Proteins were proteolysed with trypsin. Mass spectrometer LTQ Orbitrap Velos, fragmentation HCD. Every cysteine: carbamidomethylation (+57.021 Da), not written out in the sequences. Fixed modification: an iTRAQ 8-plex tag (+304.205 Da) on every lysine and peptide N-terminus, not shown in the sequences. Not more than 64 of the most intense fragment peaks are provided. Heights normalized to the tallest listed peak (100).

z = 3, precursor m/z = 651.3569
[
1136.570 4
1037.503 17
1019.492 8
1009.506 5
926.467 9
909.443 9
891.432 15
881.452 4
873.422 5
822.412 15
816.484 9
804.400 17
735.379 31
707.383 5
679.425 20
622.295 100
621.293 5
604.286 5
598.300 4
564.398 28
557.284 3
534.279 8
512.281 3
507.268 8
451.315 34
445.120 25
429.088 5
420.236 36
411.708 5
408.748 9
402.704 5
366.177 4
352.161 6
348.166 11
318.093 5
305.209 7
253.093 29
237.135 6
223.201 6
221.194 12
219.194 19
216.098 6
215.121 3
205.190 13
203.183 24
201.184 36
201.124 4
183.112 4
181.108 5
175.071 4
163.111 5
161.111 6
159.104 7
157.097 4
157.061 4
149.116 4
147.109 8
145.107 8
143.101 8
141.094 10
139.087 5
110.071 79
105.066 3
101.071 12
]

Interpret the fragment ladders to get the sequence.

The precursor ion at m/z 651.3569 carries charge 3+, so its neutral mass is 1951.049 Da.

The y ladder begins at 19.018 (water plus a proton) and is read from the C-terminus:
y1 451.315: +432.297 = K(+304.21)
y2 564.398: +113.083 = L/I
y3 679.425: +115.027 = D
y4 816.484: +137.059 = H
How far from the last y ion to MH+? 1135.57 = a gap of unknown composition

b series, reading in from the N-terminus, initial value a proton (1.007):
b1 420.236: +419.229 = D with the terminal +304.21
b2 507.268: +87.032 = S
b3 622.295: +115.027 = D
b4 735.379: +113.084 = L/I
b5 822.412: +87.033 = S
b6 909.443: +87.031 = S
b7 1037.503: +128.060 = Q
b8 1136.570: +99.067 = V

It matches DSDLSSQVHDLK, which is 1951.047 Da by calculation. The mass differences alone cannot distinguish L from I.

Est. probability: 0.99
Peak annotations:
- 622.295: b3+
- 110.071: Imm-H
- 420.236: b1+
- 451.315: y1+
- 735.379: b4+
- 253.093: int HD
- 564.398: y2+
- 679.425: y3+
- 1037.503: b7+
- 804.400: b5-H2O+
- 891.432: b6-H2O+
- 822.412: b5+
- 101.071: Imm-Q
- 816.484: y4+
- 909.443: b6+
- 408.748: y4++
- 1019.492: b7-H2O+
- 507.268: b2+
- 305.209: cleaved tag
- 237.135: int VH
- 216.098: int SQ
- 352.161: int VHD
- 1009.506: a7+
- 604.286: b3-H2O+
- 707.383: a4+
- 201.124: int LS
- 366.177: int HDL
- 175.071: int SS
- 157.061: int SS-H2O
- 881.452: a6+
- 183.112: int LS-H2O
- 1136.570: b8+